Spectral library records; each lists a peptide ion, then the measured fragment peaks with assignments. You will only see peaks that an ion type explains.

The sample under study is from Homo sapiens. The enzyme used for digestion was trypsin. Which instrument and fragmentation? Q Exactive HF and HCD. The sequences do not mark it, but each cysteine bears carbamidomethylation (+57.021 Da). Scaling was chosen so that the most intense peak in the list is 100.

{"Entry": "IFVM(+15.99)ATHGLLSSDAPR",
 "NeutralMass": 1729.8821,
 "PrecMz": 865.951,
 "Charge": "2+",
 "ions": {"120.081": [15.6, "imm(F)"],"175.119": [21.8, "y(1)"],"233.165": [35.8, "a(2)"],"255.145": [11.4, "y(2)-NH3"],"261.160": [51.3, "b(2)"],"272.171": [12.7, "y(2)"],"343.208": [79.9, "y(3)"],"360.229": [20.2, "b(3)"],"507.264": [9.3, "b(4)"],"526.777": [22.3, "y(10)++"],"545.264": [7.5, "y(5)"],"577.302": [7.7, "y(11)++"],"612.823": [10.1, "y(12)++"],"632.301": [32.3, "y(6)"],"654.339": [24.5, "y(13)-CH4SO++"],"686.337": [16.7, "y(13)++"],"686.839": [16.7, "y(13)++ M+1"],"703.870": [19.2, "y(14)-CH4SO++"],"735.874": [21.7, "y(14)++"],"745.385": [35.7, "y(7)"],"833.948": [72.7, "precursor-CH4SO++"],"858.467": [17.2, "y(8)"],"873.431": [8.4, "b(8)"],"915.489": [100.0, "y(9)"],"1052.545": [73.9, "y(10)"],"1153.597": [46.7, "y(11)"],"1224.635": [39.1, "y(12)"],"1307.672": [29.5, "y(13)-CH4SO"],"1371.657": [10.5, "y(13)"],"1406.736": [8.1, "y(14)-CH4SO"]}}
ID confidence: almost certain

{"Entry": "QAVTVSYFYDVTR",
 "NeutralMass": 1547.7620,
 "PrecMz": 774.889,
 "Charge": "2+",
 "ions": {"120.081": [52.8, "imm(F)"],"136.076": [60.6, "imm(Y)"],"159.113": [5.4, "internal VS-CO"],"172.108": [17.1, "a(2)"],"173.128": [20.2, "internal VT-CO"],"175.119": [20.1, "y(1)"],"182.092": [32.0, "b(2)-H2O"],"183.077": [6.9, "b(2)-NH3"],"183.113": [14.6, "internal VT-H2O"],"187.107": [8.6, "internal VS"],"200.103": [26.4, "b(2)"],"201.123": [17.9, "internal VT"],"281.160": [16.4, "b(3)-H2O"],"282.145": [8.4, "b(3)-NH3"],"299.171": [36.6, "b(3)"],"375.235": [25.5, "y(3)"],"382.208": [15.7, "b(4)-H2O"],"383.192": [15.0, "b(4)-NH3"],"653.327": [5.8, "y(5)"],"800.392": [22.4, "y(6)"],"963.463": [28.7, "y(7)"],"1050.489": [100.0, "y(8)"],"1149.554": [27.8, "y(9)"],"1250.609": [55.6, "y(10)"],"1349.666": [29.9, "y(11)"]}}
ID confidence: almost certain